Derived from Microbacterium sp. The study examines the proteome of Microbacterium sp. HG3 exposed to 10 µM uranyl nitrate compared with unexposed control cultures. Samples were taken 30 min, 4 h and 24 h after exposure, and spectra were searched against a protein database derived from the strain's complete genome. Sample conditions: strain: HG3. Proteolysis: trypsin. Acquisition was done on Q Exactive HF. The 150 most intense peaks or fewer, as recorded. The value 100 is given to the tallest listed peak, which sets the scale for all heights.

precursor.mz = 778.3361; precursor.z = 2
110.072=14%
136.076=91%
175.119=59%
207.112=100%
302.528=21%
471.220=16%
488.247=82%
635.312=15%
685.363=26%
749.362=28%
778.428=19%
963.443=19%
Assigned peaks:
ion	m/z
y1+	175.119
y4+	488.247
y5+	635.312
y6+	749.362
y8+	963.443
y4-NH3+	471.220
a2+	207.112
imm Y	136.076
Suggested sequence: AYENDDVNFPTDR
Est. probability: 90%
PTMs: none; Elemental formula: C66H94N18O26; Mass error: -0.7 ppm; Matched intensity: 84%; Backbone bonds with an ion: 5 of 12; Precursor neutral mass: 1554.658 Da